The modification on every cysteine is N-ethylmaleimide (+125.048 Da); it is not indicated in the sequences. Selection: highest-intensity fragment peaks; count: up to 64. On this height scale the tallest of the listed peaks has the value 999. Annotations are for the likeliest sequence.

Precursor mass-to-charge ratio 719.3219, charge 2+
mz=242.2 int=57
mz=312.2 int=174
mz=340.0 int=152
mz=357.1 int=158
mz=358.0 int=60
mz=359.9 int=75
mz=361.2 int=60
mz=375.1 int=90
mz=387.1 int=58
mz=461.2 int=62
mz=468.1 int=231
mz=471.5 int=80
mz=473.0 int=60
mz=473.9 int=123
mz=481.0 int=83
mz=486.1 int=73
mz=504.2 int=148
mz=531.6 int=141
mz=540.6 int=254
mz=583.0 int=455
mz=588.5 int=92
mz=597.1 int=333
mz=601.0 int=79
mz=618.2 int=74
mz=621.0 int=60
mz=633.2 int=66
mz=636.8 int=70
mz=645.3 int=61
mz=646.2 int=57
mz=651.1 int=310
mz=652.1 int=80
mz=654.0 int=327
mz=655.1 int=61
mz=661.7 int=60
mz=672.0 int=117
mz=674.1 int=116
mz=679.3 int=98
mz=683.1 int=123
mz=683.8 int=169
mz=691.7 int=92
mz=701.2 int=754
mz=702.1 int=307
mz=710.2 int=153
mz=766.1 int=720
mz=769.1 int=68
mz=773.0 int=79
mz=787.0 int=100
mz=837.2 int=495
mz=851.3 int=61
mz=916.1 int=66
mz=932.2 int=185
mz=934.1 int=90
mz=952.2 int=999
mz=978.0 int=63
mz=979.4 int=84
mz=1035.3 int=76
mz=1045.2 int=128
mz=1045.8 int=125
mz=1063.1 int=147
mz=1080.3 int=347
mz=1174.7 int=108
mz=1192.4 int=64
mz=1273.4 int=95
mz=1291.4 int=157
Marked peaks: 375.1 y3; 504.2 y4; 651.1 y5; 766.1 y6; 837.2 y7; 952.2 y8; 1080.3 y9; 540.6 y9++; 597.1 y10++; 601.0 b5; 672.0 b6; 787.0 b7; 934.1 b8; 1192.4 b10; 1291.4 b11; 357.1 y3-H2O; 633.2 y5-H2O; 531.6 y9-H2O++; 340.0 b3-H2O; 468.1 b4-H2O; 583.0 b5-H2O; 769.1 b7-H2O; 916.1 b8-H2O; 1045.2 b9-H2O; 1273.4 b11-H2O; 1035.3 a9; 710.2 parent-H2O++; 652.1 y5 isotope
Potential peptides:
* EDIQDADFEEVK (confidence 0.99)
Modifications: none; Calculated mass: 1436.6307 Da; Precursor error: -1.0 ppm; Explained intensity: 59%; Cleavages seen: 10 of 11; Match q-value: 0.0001; Precursor neutral mass: 1436.629 Da

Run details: Digest: trypsin. Which instrument and fragmentation? Orbitrap Fusion Lumos and CID. Fragment tolerance: 0.5 m/z.